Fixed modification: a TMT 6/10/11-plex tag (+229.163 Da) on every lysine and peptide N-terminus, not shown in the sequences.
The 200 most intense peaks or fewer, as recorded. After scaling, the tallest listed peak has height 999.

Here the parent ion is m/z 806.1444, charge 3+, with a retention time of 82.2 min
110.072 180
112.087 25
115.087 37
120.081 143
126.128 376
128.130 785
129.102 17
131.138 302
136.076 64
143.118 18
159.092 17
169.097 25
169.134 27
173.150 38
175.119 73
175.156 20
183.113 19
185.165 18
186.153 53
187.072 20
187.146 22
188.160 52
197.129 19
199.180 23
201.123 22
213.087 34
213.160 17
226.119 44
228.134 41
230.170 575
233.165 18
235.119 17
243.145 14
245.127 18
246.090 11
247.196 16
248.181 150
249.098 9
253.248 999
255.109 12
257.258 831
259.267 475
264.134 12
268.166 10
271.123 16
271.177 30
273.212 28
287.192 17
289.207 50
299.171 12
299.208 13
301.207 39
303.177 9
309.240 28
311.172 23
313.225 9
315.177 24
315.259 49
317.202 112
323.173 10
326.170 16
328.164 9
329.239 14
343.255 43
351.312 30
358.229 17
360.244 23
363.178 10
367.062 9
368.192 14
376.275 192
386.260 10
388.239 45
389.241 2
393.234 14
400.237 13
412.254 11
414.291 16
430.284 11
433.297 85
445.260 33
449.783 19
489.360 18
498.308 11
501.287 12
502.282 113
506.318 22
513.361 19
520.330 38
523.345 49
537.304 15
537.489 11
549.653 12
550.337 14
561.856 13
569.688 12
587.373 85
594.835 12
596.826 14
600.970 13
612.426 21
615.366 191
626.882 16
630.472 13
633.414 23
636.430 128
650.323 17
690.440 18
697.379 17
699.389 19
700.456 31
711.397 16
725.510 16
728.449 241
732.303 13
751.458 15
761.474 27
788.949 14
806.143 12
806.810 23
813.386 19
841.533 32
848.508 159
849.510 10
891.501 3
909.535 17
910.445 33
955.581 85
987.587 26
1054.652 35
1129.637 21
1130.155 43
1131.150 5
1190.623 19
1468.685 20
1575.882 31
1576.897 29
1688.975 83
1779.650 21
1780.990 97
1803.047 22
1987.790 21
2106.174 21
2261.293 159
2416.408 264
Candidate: SAGGLLIGGVLNMRPDLFK, probability 0.99
Formula: C104[13C]8H188N26[15N]2O28S
Share of listed intensity explained: 47%
Bonds covered: 14 of 18
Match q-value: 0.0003
Protein match: Prolyl endopeptidase (KIW84_066336, A0A9D5ABH3)
Taxon: Pisum sativum
Order taken from the database: L11-R14
Peak identities:
mz,ion
376.275,y1
523.345,y2
636.430,y3
751.458,y4
848.508,y5
1575.882,y12
1688.975,y13
317.202,b1
388.239,b2
445.260,b3
502.282,b4
615.366,b5
728.449,b6
841.533,b7
955.581,b9
1054.652,b10
1780.990,b16
506.318,y2-17
987.587,y6-17
289.207,a1
360.244,a2
587.373,a5
700.456,a6
806.143,precursor^3
2416.408,precursor
228.134,internal GGL
299.171,internal AGGL
326.170,internal PDL
112.087,imm R-17
120.081,imm F
230.170,cleaved tag
126.128,tag reporter
128.130,tag reporter
131.138,tag reporter
389.241,b2+i
849.510,y5+i
1576.897,y12+i

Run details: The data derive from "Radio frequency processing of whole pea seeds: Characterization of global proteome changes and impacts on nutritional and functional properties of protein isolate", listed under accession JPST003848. The sample under study is from Lathyrus oleraceus subsp. oleraceus. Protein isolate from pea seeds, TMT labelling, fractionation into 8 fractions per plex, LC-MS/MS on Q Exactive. The proteins were cleaved with trypsin. The mass spectrometer was Q Exactive.